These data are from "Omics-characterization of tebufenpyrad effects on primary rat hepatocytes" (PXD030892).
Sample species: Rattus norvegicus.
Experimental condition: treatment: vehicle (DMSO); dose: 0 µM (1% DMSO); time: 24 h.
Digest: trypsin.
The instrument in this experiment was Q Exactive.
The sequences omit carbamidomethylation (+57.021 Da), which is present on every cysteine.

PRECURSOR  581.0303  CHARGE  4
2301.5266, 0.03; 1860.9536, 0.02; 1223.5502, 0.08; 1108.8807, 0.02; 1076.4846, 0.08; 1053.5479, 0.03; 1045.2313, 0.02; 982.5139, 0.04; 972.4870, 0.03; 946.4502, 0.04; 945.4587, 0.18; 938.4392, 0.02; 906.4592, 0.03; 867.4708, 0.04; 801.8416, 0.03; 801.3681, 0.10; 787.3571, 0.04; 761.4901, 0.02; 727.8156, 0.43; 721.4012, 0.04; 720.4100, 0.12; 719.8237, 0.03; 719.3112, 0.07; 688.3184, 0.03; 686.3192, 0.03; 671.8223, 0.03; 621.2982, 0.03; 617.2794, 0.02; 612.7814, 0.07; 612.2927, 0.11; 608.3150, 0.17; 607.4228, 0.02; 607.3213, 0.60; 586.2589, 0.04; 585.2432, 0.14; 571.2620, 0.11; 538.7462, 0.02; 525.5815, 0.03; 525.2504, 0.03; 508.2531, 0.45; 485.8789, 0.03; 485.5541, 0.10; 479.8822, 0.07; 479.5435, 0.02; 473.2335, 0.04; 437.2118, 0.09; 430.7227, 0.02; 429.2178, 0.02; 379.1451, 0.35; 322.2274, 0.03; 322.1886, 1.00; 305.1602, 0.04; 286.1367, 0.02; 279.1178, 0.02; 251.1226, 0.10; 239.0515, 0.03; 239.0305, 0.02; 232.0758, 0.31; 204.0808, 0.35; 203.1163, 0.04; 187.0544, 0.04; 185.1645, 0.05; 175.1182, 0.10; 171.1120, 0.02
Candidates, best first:
1. CAFMGSLAHGHVADFLVADFR (high)
Theoretical neutral mass: 2320.0881 Da
Error: +1.7 ppm
Explained intensity: 70%
Backbone bonds with an ion: 13 of 20
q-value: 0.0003
Source protein: Ketohexokinase (Khk, Q02974)
Protein positions: 57-77
Organism: Rattus norvegicus
Measured neutral mass: 2320.092 Da
Residues the ladder does not order: C1-A2, G5-H11
Annotation:
171.1120 → internal VA
175.1182 → y(1)
204.0808 → a(2)
232.0758 → b(2)
251.1226 → internal FM-CO
279.1178 → internal FM
305.1602 → y(2)-NH3
322.1886 → y(2)
379.1451 → b(3)
437.2118 → y(3)
485.5541 → b(14)+++
508.2531 → y(4)
585.2432 → b(11)++
607.3213 → y(5)
720.4100 → y(6)
727.8156 → b(14)++
801.3681 → b(15)++
867.4708 → y(7)
906.4592 → y(17)++
982.5139 → y(8)
1053.5479 → y(9)